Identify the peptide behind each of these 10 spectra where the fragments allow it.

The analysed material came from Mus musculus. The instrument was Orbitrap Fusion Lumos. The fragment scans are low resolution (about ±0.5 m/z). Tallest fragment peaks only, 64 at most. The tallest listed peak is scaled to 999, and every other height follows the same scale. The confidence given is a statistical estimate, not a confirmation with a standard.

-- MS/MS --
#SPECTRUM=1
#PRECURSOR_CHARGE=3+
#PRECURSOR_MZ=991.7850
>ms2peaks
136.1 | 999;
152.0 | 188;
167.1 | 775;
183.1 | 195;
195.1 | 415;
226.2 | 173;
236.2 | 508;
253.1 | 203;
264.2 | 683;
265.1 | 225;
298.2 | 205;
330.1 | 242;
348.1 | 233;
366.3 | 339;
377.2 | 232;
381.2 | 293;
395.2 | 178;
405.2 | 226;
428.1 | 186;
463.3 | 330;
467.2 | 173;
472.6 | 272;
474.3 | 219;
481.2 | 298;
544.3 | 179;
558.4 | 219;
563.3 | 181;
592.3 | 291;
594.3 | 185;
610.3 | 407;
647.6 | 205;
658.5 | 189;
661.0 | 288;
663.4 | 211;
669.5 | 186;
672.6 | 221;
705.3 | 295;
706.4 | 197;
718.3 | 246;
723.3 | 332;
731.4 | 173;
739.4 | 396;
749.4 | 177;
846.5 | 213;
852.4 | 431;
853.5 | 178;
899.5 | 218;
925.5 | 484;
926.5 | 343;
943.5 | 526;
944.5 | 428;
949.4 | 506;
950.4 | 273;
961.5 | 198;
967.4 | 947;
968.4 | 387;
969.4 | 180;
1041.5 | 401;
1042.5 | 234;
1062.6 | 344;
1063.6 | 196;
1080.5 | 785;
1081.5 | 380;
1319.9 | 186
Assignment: EVHDELEDLPS(+79.97)PPPPLSPPPTTS(+79.97)PHK - 0.60; EVHDELEDLPSPPPPLS(+79.97)PPPTTS(+79.97)PHK - 0.25; EVHDELEDLPS(+79.97)PPPPLSPPPTT(+79.97)SPHK - 0.05
The fragments leave the site open.
Protein: Gephyrin (Gphn, Q8BUV3); Protein positions: 178-203
Fragment annotation (first sequence):
- 366.3: b3
- 381.2: y3
- 481.2: b4
- 544.3: y15^3
- 592.3: b5-H2O
- 610.3: b5
- 669.5: y13-H3PO4^2
- 672.6: b12-H3PO4^2 or b11^2
- 705.3: b6-H2O
- 718.3: y13^2 or y14-H3PO4^2
- 723.3: b6
- 749.4: y7-H3PO4
- 846.5: y8-H3PO4
- 852.4: b7
- 853.5: b7+i
- 943.5: y9-H3PO4
- 944.5: y8
- 967.4: b8
- 968.4: b8+i
- 1041.5: y9
- 1042.5: y9+i
- 1080.5: b9
- 1081.5: b9+i

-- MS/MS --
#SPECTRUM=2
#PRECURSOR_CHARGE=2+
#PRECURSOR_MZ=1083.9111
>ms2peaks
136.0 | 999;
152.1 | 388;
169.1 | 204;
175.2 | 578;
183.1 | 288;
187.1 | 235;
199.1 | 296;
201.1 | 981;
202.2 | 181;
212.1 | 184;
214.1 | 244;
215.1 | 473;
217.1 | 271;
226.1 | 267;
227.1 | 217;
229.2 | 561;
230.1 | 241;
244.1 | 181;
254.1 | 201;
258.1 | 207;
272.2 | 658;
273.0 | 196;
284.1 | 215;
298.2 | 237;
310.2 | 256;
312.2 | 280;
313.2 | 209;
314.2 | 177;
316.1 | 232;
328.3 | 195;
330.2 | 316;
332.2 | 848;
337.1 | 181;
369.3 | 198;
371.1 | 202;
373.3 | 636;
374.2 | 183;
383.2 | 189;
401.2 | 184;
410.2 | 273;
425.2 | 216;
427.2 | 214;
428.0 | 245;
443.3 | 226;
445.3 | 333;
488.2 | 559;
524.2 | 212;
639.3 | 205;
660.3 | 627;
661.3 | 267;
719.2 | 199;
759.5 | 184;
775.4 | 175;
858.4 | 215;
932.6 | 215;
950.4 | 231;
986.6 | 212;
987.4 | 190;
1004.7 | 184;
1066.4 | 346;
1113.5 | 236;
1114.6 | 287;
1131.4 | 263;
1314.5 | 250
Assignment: EVVDT(+79.97)LSNGSET(+79.97)DGDDTPR - 0.55; EVVDTLS(+79.97)NGSET(+79.97)DGDDTPR - 0.25; EVVDT(+79.97)LSNGS(+79.97)ETDGDDTPR - 0.10
The fragments leave the site open.
Protein: Trafficking protein particle complex subunit 12 (Trappc12, Q8K2L8); Protein positions: 119-137
Fragment annotation (first sequence):
- 175.2: y1
- 201.1: a2
- 229.2: b2
- 272.2: y2
- 310.2: b3-H2O
- 328.3: b3
- 373.3: y3
- 374.2: y3+i
- 425.2: b4-H2O
- 443.3: b4
- 488.2: y4
- 639.3: b6-H3PO4
- 660.3: y6
- 661.3: y6+i
- 775.4: y7
- 858.4: y8-H3PO4
- 1113.5: b11-H3PO4
- 1131.4: y11-H3PO4

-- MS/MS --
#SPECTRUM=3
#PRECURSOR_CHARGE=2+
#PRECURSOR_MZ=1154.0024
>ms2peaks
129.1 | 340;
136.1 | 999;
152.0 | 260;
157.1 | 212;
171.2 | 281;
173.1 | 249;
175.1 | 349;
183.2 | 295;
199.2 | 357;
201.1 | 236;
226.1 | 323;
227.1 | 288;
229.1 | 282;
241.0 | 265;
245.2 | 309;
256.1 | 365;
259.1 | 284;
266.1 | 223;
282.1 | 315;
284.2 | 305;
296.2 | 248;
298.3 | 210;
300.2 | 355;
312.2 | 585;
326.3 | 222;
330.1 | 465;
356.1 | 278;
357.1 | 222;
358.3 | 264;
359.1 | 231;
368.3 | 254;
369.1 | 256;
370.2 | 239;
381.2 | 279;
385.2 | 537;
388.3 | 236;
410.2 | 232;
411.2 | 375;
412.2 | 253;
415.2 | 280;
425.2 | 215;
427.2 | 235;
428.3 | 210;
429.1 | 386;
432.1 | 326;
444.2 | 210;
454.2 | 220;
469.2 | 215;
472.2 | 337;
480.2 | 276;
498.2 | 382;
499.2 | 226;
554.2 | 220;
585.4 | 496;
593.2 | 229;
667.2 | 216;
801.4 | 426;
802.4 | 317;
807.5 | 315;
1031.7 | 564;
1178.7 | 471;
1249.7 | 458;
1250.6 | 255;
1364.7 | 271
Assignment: S(+79.97)TEESLSEDAFTESELSPIR - 0.40; ST(+79.97)EESLSEDAFTESELSPIR - 0.30; STEES(+79.97)LSEDAFTESELSPIR - 0.15; STEESLS(+79.97)EDAFTESELSPIR - 0.10
The fragments leave the site open.
Protein: Oxidation resistance protein 1 (Oxr1, Q4KMM3); Protein positions: 330-349
Fragment annotation (first sequence):
- 157.1: y1-H2O
- 171.2: b2-H3PO4
- 175.1: y1
- 241.0: a2
- 300.2: b3-H3PO4
- 368.3: y3-NH3
- 385.2: y3
- 429.1: b4-H3PO4
- 472.2: y4
- 585.4: y5
- 801.4: y7
- 1031.7: y9
- 1178.7: y10
- 1249.7: y11
- 1250.6: y11+i
- 1364.7: y12

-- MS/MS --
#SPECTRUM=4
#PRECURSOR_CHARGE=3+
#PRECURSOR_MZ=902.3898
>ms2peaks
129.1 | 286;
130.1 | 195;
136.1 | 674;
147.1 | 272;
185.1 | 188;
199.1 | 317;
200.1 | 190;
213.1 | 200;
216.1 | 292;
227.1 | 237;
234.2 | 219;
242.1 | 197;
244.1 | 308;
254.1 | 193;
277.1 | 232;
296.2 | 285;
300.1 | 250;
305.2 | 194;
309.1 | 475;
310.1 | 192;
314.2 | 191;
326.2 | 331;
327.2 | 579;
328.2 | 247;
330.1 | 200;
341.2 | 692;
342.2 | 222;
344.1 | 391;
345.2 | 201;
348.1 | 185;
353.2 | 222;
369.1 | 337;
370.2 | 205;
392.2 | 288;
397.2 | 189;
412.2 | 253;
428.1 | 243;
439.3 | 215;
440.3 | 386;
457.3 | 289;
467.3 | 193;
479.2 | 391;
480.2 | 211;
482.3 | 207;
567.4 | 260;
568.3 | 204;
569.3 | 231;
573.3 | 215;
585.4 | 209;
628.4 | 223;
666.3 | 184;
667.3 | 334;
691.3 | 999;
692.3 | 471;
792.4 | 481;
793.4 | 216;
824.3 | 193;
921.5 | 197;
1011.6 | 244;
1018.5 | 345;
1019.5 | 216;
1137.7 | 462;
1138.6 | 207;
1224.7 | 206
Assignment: QSQIQVFEDGADTTS(+79.97)PETPDSSASK - 0.75; QSQIQVFEDGADTT(+79.97)SPETPDSSASK - 0.15; QSQIQVFEDGADT(+79.97)TSPETPDSSASK - 0.10
The fragments leave the site open.
Protein: Dynactin subunit 1 (Dctn1, O08788); Protein positions: 91-115
Fragment annotation (first sequence):
- 129.1: y1-H2O
- 147.1: y1
- 199.1: b2-NH3
- 216.1: b2
- 234.2: y2
- 305.2: y3
- 326.2: b3-H2O
- 327.2: b3-NH3
- 344.1: b3
- 392.2: y4
- 439.3: b4-H2O
- 457.3: b4
- 479.2: y5
- 585.4: b5
- 666.3: b6-H2O
- 667.3: b6-NH3
- 691.3: y7
- 692.3: y7+i
- 792.4: y8
- 793.4: y8+i
- 824.3: y17-H3PO4^2
- 921.5: y9
- 1011.6: y19^2
- 1018.5: y10
- 1019.5: y10+i

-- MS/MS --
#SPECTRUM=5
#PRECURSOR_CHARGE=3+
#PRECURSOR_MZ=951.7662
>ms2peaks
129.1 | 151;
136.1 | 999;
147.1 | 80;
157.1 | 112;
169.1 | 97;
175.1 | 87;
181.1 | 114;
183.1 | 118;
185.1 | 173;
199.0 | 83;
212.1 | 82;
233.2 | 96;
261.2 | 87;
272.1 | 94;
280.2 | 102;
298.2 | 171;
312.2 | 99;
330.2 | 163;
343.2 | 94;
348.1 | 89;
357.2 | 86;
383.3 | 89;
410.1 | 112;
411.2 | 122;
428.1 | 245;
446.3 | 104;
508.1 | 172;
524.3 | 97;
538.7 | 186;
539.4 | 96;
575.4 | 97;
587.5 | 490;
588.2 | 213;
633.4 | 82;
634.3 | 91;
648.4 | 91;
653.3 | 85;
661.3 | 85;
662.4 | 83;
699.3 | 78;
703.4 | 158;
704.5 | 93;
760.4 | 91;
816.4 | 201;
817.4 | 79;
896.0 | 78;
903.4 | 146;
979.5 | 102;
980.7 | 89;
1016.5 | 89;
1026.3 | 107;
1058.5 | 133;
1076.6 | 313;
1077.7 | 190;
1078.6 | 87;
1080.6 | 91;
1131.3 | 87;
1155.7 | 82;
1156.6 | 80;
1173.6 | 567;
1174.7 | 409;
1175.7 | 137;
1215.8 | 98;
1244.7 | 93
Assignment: not identified

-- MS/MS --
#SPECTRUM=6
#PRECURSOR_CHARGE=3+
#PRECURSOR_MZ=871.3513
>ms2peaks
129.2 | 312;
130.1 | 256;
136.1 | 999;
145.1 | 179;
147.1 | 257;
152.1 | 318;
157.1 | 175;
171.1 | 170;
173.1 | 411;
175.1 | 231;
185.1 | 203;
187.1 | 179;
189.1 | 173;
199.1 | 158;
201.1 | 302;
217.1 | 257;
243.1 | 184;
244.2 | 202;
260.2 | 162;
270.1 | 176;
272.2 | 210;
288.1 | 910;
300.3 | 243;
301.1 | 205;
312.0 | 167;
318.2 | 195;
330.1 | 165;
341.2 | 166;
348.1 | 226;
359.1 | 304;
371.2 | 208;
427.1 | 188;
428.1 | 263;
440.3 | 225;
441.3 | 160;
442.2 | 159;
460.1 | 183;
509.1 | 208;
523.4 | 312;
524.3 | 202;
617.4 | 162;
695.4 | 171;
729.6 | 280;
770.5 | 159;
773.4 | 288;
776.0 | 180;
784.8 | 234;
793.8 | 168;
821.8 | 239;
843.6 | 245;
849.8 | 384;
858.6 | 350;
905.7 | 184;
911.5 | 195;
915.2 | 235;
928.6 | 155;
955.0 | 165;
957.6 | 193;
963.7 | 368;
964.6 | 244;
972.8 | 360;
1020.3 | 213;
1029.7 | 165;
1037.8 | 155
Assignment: no peptide assigned

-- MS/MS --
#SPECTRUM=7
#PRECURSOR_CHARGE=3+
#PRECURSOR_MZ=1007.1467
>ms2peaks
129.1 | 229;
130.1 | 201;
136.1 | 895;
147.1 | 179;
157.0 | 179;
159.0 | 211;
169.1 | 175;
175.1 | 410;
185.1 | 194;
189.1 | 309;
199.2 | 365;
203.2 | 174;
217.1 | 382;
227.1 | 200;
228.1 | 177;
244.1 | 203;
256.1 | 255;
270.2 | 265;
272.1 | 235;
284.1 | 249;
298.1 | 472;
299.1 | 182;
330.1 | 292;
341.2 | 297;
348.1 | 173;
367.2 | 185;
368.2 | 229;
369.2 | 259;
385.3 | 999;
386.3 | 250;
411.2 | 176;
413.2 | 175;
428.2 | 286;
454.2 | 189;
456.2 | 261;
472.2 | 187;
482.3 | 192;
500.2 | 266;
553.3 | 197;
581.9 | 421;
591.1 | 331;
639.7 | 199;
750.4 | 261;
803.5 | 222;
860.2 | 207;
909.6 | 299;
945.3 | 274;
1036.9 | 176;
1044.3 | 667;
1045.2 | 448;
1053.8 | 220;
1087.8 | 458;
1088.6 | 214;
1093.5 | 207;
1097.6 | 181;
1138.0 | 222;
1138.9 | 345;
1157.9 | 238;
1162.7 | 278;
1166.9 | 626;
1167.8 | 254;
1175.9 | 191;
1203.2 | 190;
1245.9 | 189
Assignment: not identified

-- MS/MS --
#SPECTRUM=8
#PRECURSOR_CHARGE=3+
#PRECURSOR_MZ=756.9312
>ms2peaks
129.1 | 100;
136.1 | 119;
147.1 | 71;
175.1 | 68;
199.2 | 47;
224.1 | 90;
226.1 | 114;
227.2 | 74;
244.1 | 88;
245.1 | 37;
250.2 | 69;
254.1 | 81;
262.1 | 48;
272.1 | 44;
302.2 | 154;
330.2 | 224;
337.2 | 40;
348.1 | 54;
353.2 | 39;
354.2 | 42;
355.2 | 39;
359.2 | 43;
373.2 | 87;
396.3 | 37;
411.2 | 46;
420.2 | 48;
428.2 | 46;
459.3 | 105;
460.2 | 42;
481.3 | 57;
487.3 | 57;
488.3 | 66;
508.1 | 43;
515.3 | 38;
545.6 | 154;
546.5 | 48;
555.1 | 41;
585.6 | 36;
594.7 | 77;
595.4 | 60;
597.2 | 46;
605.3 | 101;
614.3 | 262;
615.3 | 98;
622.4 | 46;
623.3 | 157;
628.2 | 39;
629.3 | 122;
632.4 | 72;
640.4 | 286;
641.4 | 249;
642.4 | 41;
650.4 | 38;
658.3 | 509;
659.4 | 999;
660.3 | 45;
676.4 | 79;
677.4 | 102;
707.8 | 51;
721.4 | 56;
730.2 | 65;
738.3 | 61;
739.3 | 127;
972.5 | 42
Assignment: unknown

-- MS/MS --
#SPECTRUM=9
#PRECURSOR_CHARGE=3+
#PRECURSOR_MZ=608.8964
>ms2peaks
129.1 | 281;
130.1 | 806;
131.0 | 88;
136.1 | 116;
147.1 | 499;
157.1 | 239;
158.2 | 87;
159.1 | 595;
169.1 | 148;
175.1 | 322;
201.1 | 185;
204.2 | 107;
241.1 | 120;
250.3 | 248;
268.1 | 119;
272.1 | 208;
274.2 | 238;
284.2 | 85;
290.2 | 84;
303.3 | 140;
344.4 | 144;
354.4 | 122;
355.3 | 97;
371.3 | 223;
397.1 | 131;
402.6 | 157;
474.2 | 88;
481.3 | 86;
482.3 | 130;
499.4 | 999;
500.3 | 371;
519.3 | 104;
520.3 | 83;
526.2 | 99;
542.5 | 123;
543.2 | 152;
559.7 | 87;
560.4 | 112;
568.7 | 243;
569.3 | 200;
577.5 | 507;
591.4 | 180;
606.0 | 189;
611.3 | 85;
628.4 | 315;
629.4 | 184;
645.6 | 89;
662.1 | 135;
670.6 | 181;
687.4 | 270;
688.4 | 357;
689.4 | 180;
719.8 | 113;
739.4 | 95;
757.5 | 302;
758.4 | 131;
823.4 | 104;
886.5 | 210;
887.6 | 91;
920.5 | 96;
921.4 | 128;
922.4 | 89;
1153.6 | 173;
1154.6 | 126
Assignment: SSDWS(+79.97)S(+79.97)EEEEPVRK - 0.90
PTMs: phosphorylation on S5 and phosphorylation on S6; Protein: Atlastin-1 (Atl1, Q8BH66); Protein positions: 18-31; Order not shown by the fragments: W4-E7, P11-V12, R13-K14
Fragment annotation:
- 147.1: y1 or a2
- 157.1: b2-H2O
- 159.1: Imm-W
- 175.1: b2
- 250.3: y4^2
- 272.1: b3-H2O
- 290.2: b3
- 303.3: y2
- 482.3: y4-NH3
- 499.4: y4
- 500.3: y4+i
- 628.4: y5
- 739.4: y6-H2O
- 757.5: y6
- 758.4: y6+i
- 886.5: y7
- 887.6: y7+i

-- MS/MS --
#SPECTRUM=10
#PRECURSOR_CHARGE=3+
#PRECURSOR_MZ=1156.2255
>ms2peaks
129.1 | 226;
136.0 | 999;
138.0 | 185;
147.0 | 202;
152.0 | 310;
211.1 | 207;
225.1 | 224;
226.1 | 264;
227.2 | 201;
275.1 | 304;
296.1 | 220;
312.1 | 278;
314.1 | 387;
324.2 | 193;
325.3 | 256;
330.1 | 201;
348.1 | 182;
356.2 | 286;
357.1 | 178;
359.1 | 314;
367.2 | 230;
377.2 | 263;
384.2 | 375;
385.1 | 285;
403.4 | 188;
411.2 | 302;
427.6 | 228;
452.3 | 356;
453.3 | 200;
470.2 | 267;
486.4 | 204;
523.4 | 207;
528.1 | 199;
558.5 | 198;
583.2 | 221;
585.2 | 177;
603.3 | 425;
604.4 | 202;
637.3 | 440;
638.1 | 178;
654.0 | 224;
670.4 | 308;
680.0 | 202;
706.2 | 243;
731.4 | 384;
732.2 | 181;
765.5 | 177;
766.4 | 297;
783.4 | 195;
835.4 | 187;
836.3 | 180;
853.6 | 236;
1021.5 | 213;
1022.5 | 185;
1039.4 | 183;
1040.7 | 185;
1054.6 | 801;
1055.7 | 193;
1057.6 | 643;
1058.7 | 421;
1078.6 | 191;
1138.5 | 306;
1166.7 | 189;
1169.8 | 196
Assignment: no reliable match